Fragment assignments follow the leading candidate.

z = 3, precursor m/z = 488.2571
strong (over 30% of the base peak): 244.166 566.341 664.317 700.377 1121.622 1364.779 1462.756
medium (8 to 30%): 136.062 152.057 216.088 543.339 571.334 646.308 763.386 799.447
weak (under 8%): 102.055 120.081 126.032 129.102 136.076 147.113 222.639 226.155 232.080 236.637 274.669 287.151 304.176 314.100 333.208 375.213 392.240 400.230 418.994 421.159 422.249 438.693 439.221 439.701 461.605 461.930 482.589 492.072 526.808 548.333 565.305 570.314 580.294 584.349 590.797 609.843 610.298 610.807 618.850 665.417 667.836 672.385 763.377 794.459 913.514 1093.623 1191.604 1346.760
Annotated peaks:
y1	147.113
y2	244.166
y5	664.317
y6	763.386
y10^2+	580.294
b2	304.176
b3	375.213
b4^2+	236.637
b5	571.334
b6	700.377
b7	799.447
b7^2+	400.230
b9^2+	526.808
b10^2+	610.298
y1-H2O	129.102
y2-H2O	226.155
y5-H3PO4	566.341
y5-H2O	646.308
y6-H3PO4^2+	333.208
y7-H3PO4	794.459
b2-NH3	287.151
b10-H3PO4	1121.622
b11-H3PO4^2+	609.843
a5	543.339
a6	672.385
p	1462.756
internal-PRS(+79.97)	421.159
imm. E	102.055
imm. F	120.081
Top candidate: FRAPVEVPRS(+79.97)PK (confidence 0.99)
Modified residues: phosphorylation on S10; Formula: C63H104N19O19P; Error: +0.1 ppm; Intensity explained: 75%; Protein: Acetyl-CoA carboxylase (A0A913XDL4); Location: 1110-1121; Neutral mass: 1461.749 Da; Residues whose order the peaks leave open: F1-R2, P8-R9

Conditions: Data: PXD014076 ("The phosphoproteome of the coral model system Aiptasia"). Material from Exaiptasia diaphana was analysed. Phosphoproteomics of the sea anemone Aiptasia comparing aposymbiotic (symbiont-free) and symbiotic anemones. Sample details: material: whole anemones; extract: TiO2 phosphopeptide enrichment after high pH fractionation. Protein digestion was performed with trypsin. Charge deconvolution was applied to those fragments whose charge was readable.